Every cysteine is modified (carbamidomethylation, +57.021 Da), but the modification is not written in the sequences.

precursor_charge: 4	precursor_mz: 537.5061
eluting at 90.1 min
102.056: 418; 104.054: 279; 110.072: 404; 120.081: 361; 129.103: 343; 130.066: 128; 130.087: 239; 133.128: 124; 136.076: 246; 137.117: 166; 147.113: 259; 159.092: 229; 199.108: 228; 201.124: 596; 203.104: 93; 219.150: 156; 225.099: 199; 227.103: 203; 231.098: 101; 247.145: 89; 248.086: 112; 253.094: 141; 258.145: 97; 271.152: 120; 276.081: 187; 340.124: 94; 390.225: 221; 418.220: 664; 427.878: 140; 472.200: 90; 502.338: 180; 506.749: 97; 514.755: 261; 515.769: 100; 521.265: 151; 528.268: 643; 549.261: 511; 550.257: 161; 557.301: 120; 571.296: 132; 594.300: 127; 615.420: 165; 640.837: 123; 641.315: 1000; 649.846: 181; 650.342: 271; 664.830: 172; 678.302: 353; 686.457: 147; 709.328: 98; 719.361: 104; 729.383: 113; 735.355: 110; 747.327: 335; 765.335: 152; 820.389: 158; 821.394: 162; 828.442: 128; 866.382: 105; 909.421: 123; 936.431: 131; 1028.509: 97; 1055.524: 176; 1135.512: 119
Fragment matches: y1 at 147.113; y8 at 1055.524; y8 2+ at 528.268; y10 2+ at 641.315; y10 3+ at 427.878; y12 2+ at 735.355; b2 at 271.152; b3 at 418.220; b4 at 549.261; b5 at 678.302; b6 at 765.335; b7 at 866.382; b15 2+ at 936.431; y1-H2O at 129.103; y1-NH3 at 130.087; y2-H2O at 258.145; y2-NH3 2+ at 130.066; b6-H2O at 747.327; a3 at 390.225; a4 at 521.265; int(TP) at 199.108; int(PE) at 227.103; int(PRPNE) at 594.300; imm E at 102.056; imm M at 104.054; imm F at 120.081; imm W at 159.092
Rank 1: RNFMESTPEPRPNEWEK - 0.99
PTMs: none | Formula: C93H139N27O30S | Calculated mass: 2145.9902 Da | Neutral mass: 2145.995 Da

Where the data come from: This sample is of Homo sapiens origin. Recorded for this sample: material: cultured cells; method: SILAC triplex (light, medium, heavy), Q Exactive HCD DDA; mixed cell types: embryonic stem cells, embryonic stem cell-derived MSC, bone marrow-derived MSC; extract: chromatin-bound protein fraction; fraction: 3. Digestion was done with trypsin. Frag. method: HCD.